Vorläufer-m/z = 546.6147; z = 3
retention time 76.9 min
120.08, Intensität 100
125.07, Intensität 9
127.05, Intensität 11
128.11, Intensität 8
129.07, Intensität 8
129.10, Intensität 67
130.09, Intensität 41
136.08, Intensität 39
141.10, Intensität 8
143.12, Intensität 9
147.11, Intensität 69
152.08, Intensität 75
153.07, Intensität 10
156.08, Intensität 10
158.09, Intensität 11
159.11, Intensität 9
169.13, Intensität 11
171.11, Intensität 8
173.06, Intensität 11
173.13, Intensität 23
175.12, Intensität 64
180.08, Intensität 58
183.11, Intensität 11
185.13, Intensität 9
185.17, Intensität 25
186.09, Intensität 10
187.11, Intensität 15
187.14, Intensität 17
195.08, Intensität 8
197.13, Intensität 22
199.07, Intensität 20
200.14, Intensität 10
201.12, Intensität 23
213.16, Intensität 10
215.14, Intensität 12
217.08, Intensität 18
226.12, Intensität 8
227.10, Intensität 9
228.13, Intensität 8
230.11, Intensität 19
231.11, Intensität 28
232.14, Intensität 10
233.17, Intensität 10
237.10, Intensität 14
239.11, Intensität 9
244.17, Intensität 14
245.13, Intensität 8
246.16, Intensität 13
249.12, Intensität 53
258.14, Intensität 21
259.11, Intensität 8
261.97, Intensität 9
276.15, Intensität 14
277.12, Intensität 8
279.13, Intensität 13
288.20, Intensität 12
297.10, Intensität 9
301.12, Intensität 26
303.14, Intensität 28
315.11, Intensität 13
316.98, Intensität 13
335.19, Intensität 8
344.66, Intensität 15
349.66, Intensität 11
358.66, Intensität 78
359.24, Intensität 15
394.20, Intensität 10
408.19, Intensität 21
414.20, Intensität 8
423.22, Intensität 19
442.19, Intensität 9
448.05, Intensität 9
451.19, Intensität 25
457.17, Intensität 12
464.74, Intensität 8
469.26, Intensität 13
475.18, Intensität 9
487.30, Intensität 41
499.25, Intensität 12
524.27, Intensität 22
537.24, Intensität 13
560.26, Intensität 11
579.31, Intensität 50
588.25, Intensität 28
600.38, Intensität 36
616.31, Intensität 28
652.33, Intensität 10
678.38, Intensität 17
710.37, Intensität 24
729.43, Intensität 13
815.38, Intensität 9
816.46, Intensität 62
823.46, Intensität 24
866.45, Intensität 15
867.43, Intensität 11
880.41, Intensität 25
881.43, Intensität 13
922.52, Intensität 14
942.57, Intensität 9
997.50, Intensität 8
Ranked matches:
1. (+42.01)-HGVDHQVISVTFEK - 0.85
2. something unlisted - 0.15
Formula: C73H112N20O23
Intensity explained: 38%
Precursor neutral mass: 1636.822 Da
Marked peaks:
* 120.08 = imm. F
* 129.10 = y1-H2O
* 130.09 = y1-NH3
* 147.11 = y1
* 152.08 = a1
* 180.08 = b1
* 237.10 = b2
* 258.14 = y2-H2O
* 276.15 = y2
* 349.66 = b6-H2O++
* 358.66 = b6++
* 408.19 = b7++
* 423.22 = y3
* 451.19 = b4
* 464.74 = b8++
* 499.25 = b9-H2O++
* 524.27 = y4
* 560.26 = a5
* 588.25 = b5
* 710.37 = y6
* 815.38 = b7
* 823.46 = y7
* 922.52 = y8

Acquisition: The specimen is from Homo sapiens. Cleaved with trypsin. The mass spectrometer used was Q Exactive HF, with HCD as the fragmentation method.